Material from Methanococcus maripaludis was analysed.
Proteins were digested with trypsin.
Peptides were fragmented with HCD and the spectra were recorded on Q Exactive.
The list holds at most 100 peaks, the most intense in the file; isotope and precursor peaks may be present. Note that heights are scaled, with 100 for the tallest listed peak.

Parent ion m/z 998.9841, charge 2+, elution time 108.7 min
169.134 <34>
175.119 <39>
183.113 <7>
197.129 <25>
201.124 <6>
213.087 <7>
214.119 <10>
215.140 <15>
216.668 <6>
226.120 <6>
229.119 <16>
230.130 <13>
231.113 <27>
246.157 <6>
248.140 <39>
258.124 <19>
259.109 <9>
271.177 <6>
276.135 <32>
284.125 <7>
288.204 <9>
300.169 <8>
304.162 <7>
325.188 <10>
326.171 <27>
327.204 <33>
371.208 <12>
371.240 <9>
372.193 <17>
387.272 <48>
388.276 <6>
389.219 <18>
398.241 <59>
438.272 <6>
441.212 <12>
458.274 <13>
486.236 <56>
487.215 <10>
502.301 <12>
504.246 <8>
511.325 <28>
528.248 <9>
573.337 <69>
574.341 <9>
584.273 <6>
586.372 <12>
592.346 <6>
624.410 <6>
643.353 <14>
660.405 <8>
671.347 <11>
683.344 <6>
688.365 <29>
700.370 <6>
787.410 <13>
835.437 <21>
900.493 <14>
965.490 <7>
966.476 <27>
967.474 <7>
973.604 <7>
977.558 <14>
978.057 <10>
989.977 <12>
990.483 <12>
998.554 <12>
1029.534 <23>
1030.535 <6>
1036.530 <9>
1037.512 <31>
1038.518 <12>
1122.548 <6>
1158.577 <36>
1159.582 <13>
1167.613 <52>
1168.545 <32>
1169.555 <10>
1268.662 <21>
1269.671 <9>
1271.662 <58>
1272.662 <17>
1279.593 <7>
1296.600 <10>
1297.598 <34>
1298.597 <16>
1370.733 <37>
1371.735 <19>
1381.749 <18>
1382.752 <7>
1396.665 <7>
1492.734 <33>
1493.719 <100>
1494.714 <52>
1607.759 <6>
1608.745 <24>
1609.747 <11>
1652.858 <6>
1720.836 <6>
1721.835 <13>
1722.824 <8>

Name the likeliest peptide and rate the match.
QFLDPVEMAMFN[Deamidated]ADVIR
Confidence: high, 99%

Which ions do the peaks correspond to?
internal PV-CO at 169.134 | y1 at 175.119 | internal PV at 197.129 | internal LD-CO at 201.124 | internal DP at 213.087 | internal LD at 229.119 | a2 at 248.140 | b2-H2O at 258.124 | b2-NH3 at 259.109 | y2-NH3 at 271.177 | b2 at 276.135 | y2 at 288.204 | internal LDP at 326.171 | b3-H2O at 371.208 | b3-NH3 at 372.193 | y3 at 387.272 | y3 M+1 at 388.276 | b3 at 389.219 | b4-H2O at 486.236 | y4 at 502.301 | b4 at 504.246 | internal PVEMA at 528.248 | y5 at 573.337 | y5 M+1 at 574.341 | b5-NH3 at 584.273 | b6-NH3 at 683.344 | y6 at 688.365 | b6 at 700.370 | y7 at 835.437 | y8 at 966.476 | y8 M+1 at 967.474 | precursor-H2O++ at 989.977 | precursor-H2O++ M+1 at 990.483 | y9 at 1037.512 | y9 M+1 at 1038.518 | y10 at 1168.545 | y10 M+1 at 1169.555 | y11-H2O at 1279.593 | y11 at 1297.598 | y11 M+1 at 1298.597 | y12 at 1396.665 | y13 at 1493.719 | y13 M+1 at 1494.714 | y14 at 1608.745 | y14 M+1 at 1609.747 | y15 at 1721.835 | y15 M+1 at 1722.824

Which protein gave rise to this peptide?
F420-dependent methylenetetrahydromethanopterin dehydrogenase (mtd, Q6M099), residues 126 to 142.

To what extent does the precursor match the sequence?
The calculated m/z comes out at 998.9790, for an error of +5.1 ppm.

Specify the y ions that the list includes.
y1, y2, y3, y4, y5, y6, y7, y8, y9, y10, y11, y12, y13, y14 and y15.